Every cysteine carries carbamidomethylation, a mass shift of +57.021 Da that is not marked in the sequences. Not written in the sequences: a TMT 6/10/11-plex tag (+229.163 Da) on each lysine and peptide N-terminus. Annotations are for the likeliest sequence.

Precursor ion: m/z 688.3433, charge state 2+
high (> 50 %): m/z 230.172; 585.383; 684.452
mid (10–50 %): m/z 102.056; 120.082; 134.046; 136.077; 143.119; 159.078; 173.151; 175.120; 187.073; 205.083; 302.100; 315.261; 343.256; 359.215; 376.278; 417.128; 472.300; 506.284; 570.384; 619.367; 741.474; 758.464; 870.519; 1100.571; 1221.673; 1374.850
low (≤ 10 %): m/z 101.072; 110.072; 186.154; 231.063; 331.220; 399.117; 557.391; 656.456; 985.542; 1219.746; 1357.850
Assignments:
  134.05 y1 +D
  205.08 y2 +A
  343.26 b1 +L
  472.30 b2 +E
  585.38 b3 +L
  684.45 b4 +V
  741.47 b5 +G
  870.52 b6 +E
  985.54 b7 +D
  1100.57 b8 +D
  187.07 y2-H2O
  315.26 a1
  557.39 a3
  656.46 a4
  231.06 internal DD
  302.10 internal GED
  417.13 internal GEDD
  102.06 E immonium
  230.17 cleaved tag
Rank 1: LELVGEDDAAD [high, 99%]
Calculated monoisotopic mass: 1374.6717 Da; Error: +0.2 ppm; Backbone bonds with an ion: 10 of 10; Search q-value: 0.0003; Source protein: ABC-type transporter, periplasmic component: HAAT family (livK2, Q0K7B6); Residues: 94-104; Precursor neutral mass: 1374.672 Da; Peptide ends: one end was not made by the enzyme; Order not fixed by the main ion series: none

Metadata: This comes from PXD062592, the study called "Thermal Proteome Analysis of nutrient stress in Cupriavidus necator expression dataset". Species: Cupriavidus necator H16. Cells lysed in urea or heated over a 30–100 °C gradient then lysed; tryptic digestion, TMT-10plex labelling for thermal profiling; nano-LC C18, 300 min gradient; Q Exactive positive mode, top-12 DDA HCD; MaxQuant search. Recorded for this sample: strain: H16; material: cells. Digestion was done with trypsin. What were the spectra measured on? Q Exactive. Processing: isotope clusters collapsed and converted to charge 1; other peaks left as measured.